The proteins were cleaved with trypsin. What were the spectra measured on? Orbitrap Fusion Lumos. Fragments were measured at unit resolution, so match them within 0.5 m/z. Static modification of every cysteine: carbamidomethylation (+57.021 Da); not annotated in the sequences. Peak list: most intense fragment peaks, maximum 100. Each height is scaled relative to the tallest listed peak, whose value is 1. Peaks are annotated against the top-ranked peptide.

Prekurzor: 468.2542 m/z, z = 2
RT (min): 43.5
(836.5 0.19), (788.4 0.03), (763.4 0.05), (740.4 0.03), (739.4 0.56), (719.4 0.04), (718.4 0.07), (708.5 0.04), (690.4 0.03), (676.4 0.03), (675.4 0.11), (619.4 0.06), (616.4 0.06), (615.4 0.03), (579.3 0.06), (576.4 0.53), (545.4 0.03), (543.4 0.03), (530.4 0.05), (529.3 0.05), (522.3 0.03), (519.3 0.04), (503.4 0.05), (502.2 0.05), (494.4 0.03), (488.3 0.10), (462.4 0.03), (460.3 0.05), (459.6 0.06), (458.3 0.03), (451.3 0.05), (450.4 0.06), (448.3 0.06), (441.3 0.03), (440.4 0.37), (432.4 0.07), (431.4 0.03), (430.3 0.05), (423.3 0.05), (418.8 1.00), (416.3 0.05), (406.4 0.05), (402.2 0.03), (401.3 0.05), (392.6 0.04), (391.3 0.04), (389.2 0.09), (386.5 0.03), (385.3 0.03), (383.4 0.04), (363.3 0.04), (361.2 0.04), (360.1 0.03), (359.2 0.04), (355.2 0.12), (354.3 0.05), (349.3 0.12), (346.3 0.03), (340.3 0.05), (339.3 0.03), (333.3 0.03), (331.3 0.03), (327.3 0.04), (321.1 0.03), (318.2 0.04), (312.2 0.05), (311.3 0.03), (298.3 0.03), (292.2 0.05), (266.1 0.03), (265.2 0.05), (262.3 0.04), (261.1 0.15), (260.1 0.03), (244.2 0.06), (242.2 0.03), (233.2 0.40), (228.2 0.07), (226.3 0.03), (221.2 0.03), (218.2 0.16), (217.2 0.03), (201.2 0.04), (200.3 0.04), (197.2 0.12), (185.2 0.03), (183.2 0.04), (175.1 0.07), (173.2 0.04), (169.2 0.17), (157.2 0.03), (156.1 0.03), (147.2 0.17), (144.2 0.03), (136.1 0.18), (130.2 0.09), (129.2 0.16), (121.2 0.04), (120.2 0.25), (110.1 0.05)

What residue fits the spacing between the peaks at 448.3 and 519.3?
Spacing 71.0 -> alanine (A), residue mass 71.0.

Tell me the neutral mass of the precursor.
A neutral mass of 934.494 Da follows from (m/z − 1.00728) × 2.

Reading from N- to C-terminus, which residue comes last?
K (lysine).

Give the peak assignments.
147.2 (y1 +K); 218.2 (y2 +A); 349.3 (y3 +M); 448.3 (y4 +V); 519.3 (y5 +A); 576.4 (y6 +G); 739.4 (y7 +Y); 836.5 (y8 +P); 418.8 (y8 2+); 197.2 (b2 +VP); 488.3 (b5 +YGA); 718.4 (b7 +VM); 129.2 (y1-H2O); 201.2 (y2-NH3); 331.3 (y3-H2O); 169.2 (a2); 389.2 (a4); 136.1 (imm(Y)); 719.4 (b7 M+1); 740.4 (y7 M+1)

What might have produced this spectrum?
VPYGAVMAK (prob. 0.99)

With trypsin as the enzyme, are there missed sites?
Zero.

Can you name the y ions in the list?
y1, y2, y3, y4, y5, y6, y7 and y8.

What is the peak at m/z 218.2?
The ion y2 accounts for m/z 218.2: the last 2 residues (AK), charge 1+.